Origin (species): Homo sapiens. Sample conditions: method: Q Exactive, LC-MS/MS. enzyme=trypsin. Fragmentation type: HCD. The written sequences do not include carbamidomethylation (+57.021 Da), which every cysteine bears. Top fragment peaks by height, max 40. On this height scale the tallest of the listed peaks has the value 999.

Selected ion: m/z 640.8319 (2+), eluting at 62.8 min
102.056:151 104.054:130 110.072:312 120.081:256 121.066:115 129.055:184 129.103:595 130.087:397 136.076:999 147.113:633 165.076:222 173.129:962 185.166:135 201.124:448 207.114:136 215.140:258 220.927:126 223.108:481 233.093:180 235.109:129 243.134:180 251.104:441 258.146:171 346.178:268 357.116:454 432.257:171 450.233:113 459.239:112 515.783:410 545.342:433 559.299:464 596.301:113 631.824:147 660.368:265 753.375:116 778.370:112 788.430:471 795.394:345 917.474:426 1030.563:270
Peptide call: YSLEQDIREK
Estimated probability: 99%
Formula: C55H89N15O20
Calculated monoisotopic mass: 1279.6408 Da
Mass error: +6.6 ppm
Matched intensity: 77%
Backbone bonds with an ion: 8 of 9
Protein's organism: Homo sapiens
Observed mass: 1279.649 Da
Interpreted peaks: Imm-E at 102.056, y1-H2O at 129.103, y1-NH3 at 130.087, Imm-Y at 136.076, y1 at 147.113, int. SL-CO at 173.129, int. SL at 201.124, int. LE-CO at 215.140, a2 at 223.108, b2-H2O at 233.093, int. LE at 243.134, b2 at 251.104, y2-H2O at 258.146, b3-H2O at 346.178, y3 at 432.257, y7-H2O++ at 450.233, y7++ at 459.239, y8++ at 515.783, y4 at 545.342, y9++ at 559.299, p-H2O++ at 631.824, y5 at 660.368, y6 at 788.430, y7 at 917.474, y8 at 1030.563